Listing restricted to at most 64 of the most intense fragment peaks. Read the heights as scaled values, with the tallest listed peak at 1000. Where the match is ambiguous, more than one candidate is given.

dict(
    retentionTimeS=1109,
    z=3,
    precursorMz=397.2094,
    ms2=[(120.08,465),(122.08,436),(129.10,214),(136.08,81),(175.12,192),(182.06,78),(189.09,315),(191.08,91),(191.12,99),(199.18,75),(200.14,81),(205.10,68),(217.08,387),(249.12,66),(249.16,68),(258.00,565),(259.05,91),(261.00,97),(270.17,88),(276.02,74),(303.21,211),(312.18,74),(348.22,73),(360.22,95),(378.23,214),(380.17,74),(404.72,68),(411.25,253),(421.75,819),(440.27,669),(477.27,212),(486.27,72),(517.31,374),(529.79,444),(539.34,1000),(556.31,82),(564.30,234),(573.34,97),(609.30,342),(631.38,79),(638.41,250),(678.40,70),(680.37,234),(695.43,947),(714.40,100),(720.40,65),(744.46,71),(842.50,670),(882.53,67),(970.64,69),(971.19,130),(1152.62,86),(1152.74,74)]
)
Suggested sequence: MSEFGVVHRK
ID confidence: near certain, 99%
Theoretical neutral mass: 1188.6074 Da | Mass error: -0.8 ppm | Backbone bonds with an ion: 8 of 9 | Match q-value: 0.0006 | Protein match: threonine--tRNA ligase (SS50377_10888, V6LW53) | Residues: 381-390 | Precursor neutral mass: 1188.606 Da | Residues the ladder does not order: R9-K10
Labelled peaks:
- y2, 303.21
- y3, 440.27
- y4, 539.34
- y4 2+, 270.17
- y5, 638.41
- y6, 695.43
- y6 2+, 348.22
- y7, 842.50
- y7 2+, 421.75
- y8 2+, 486.27
- y9 2+, 529.79
- y1-H2O, 129.10
- y6-NH3, 678.40
- y8-H2O 2+, 477.27
- a2, 191.08
- int(SE-CO), 189.09
- int(FG), 205.10
- int(SE), 217.08
- Imm-F, 120.08

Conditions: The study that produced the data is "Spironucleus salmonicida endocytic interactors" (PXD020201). Origin (species): Spironucleus salmonicida. Conditions of this sample: extract: native anti-HA co-immunoprecipitation eluate. Proteins were digested with trypsin. Instrument: Orbitrap Fusion Lumos.